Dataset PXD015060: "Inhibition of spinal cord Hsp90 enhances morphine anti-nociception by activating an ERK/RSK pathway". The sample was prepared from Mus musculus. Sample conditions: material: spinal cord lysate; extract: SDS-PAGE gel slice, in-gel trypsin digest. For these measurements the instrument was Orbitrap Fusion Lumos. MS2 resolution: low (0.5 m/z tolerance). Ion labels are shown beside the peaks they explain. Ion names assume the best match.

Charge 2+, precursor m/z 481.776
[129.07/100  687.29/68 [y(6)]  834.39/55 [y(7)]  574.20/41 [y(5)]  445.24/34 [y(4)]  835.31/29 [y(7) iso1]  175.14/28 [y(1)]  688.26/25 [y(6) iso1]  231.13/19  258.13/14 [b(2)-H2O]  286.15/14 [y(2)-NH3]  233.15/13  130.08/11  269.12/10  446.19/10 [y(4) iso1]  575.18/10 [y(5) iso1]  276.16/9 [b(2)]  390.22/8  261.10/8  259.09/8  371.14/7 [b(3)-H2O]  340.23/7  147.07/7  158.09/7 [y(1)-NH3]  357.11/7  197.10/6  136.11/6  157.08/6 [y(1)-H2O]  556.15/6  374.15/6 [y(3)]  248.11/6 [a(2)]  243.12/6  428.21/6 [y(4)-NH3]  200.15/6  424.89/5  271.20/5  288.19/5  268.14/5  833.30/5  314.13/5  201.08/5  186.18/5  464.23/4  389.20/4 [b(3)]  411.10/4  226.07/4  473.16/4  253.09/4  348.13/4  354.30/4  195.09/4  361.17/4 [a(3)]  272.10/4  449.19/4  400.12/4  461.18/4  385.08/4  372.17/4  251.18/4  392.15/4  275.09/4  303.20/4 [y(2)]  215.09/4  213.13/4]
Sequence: KFIEAAQR
Confidence: good
Close rivals: ERAAM[Oxidation]LKK (speculative)
Theoretical neutral mass: 961.5345 Da
Explained intensity: 53%
Backbone bonds with an ion: 7 of 7
Precursor neutral mass: 961.537 Da